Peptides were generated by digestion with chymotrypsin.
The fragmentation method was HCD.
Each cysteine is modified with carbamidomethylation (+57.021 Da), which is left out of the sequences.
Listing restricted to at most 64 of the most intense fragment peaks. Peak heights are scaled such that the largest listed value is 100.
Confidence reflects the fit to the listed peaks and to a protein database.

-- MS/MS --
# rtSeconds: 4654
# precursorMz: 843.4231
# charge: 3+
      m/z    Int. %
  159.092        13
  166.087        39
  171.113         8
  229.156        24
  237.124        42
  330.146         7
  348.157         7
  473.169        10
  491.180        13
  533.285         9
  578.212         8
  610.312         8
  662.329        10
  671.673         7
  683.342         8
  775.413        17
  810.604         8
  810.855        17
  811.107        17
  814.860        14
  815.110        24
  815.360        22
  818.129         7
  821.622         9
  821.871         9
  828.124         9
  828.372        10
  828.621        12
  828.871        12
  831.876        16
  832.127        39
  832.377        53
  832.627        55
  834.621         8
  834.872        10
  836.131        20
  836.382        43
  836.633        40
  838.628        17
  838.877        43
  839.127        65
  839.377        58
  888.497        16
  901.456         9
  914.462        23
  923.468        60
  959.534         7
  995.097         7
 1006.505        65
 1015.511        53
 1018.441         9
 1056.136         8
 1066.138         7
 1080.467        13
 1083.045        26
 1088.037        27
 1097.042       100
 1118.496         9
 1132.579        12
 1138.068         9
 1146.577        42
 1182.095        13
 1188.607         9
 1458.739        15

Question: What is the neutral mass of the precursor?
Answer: Taking the proton mass 1.00728 off the m/z and then multiplying by 3 gives 2527.247 Da.

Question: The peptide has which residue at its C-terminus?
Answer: F, phenylalanine.

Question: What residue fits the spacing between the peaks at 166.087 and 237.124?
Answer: gap=71.037; residue=alanine (A); residue mass=71.037

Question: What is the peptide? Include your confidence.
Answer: (pyro)-QHGKVEIIANDQGNRTTPSYVAF, confident, 99%

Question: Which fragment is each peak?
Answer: 1097.04 b20++; 1006.51 b19-H2O++; 923.47 b17++; 1015.51 b19++; 237.12 y2; 1146.58 b21++; 166.09 y1; 1088.04 b20-H2O++; 914.46 b17-H2O++; 775.41 b7; 888.50 b8; 1182.10 b22++; 662.33 b6; 1138.07 b21-NH3++; 1188.61 b11; 533.29 b5; 683.34 y6; 348.16 internal-PSY; 330.15 internal-PSY-H2O; 959.53 b9

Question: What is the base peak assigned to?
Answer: What appears at m/z 1097.042 is b20++, namely the first 20 residues (QHGKVEIIANDQGNRTTPSY), charge 2+.

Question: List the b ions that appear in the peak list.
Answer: b5, b6, b7, b8, b9, b11, b17, b19, b20, b21 and b22.

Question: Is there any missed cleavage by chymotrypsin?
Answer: Count: 1. Location: after Y20.